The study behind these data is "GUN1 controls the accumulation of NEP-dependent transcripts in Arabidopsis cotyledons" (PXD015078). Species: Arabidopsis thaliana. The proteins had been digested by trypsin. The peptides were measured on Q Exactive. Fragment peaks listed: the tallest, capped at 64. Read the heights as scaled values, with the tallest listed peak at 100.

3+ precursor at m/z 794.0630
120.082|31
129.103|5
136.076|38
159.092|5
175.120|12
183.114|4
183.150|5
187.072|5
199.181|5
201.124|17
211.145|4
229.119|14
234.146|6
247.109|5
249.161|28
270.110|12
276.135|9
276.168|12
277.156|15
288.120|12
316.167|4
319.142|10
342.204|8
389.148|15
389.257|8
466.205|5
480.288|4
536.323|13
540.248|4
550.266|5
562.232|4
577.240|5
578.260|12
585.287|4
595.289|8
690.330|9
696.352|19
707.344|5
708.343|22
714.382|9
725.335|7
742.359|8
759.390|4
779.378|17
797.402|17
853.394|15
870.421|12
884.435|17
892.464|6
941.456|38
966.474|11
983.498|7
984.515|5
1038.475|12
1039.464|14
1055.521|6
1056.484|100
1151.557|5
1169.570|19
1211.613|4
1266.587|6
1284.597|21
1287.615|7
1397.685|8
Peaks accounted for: 120.082 F immonium, 136.076 Y immonium, 175.120 y1, 201.124 internal-LD-CO, 229.119 internal-LD, 249.161 a2, 276.135 internal-FQ, 276.168 y2, 277.156 b2, 319.142 internal-FGN, 342.204 internal-ILD, 389.257 y3, 536.323 y4, 578.260 b5-NH3, 585.287 y10++, 595.289 b5, 696.352 y5, 725.335 b6-NH3, 742.359 b6, 797.402 y6, 853.394 b7-NH3, 870.421 b7, 884.435 y7, 941.456 y8, 966.474 b8-NH3, 983.498 b8, 1038.475 y9-H2O, 1039.464 y9-NH3, 1056.484 y9, 1151.557 y10-H2O, 1169.570 y10, 1211.613 b10, 1266.587 y11-H2O, 1284.597 y11, 1397.685 y12
Possible peptides:
1. LYFGNFQILDIN[Deamidated]GSTC[Carbamidomethyl]FLTR, 0.99
PTMs: deamidation on N12 and carbamidomethylation on C16
Calculated monoisotopic mass: 2379.1569 Da
Error: +4.3 ppm
Explained intensity: 74%
Backbone bonds with an ion: 16 of 19
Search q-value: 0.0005
Precursor neutral mass: 2379.167 Da
Order not fixed by the main ion series: L1-Y2, F3-N5